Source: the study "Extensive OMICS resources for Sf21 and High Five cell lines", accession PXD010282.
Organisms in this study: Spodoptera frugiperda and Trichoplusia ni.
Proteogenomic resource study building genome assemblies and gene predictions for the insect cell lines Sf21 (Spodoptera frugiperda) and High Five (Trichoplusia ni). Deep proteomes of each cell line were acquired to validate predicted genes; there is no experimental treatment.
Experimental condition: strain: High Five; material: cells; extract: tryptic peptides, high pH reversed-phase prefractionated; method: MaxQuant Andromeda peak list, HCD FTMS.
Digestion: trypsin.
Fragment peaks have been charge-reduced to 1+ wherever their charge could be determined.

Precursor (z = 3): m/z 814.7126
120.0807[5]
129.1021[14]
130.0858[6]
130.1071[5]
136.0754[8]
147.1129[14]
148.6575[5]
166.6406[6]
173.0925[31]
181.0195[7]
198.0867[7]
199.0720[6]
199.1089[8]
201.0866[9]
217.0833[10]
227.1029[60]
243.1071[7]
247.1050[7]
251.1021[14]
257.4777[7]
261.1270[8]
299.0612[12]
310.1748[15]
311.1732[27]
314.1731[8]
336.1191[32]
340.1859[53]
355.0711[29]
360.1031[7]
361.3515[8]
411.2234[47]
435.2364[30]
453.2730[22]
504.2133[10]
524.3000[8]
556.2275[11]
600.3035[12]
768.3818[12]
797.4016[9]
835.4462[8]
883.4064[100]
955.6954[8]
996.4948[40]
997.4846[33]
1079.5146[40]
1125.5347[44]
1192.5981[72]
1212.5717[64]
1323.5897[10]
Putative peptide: AEPEIIM[+15.9949]STNQSEIDEDITYK (0.99)
Modified residues: oxidation on M7 | Formula: C103H164N24O42S | Calculated mass: 2441.1156 Da | Precursor error: +0.2 ppm | Matched intensity: 61% | Cleavages seen: 10 of 20 | Protein: Uncharacterized protein LOC113503390 (LOC113503390, A0A7E5WL96) | Taxon: Trichoplusia ni | Precursor neutral mass: 2441.116 Da | Residues whose order the peaks leave open: A1-E2, P3-Q11, E16-D17
Ions assigned: y1-H2O+ 129.1021; y1-NH3+ 130.0858; imm Y 136.0754; y1+ 147.1129; a2+ 173.0925; int(SE-H2O) 199.0720; int(EP-CO) 199.1089; b2+ 201.0866; int(SE) 217.0833; int(EP) 227.1029; int(NQ) 243.1071; int(IM[+15.9949]) 261.1270; y2+ 310.1748; int(PEI) 340.1859; int(DED) 360.1031; y3+ 411.2234; int(PEII) 453.2730; y4+ 524.3000; int(PEIIM[+15.9949]) 600.3035; y6+ 768.3818; y7+ 883.4064; y8+ 996.4948; y9+ 1125.5347; y10+ 1212.5717; y11-NH3+ 1323.5897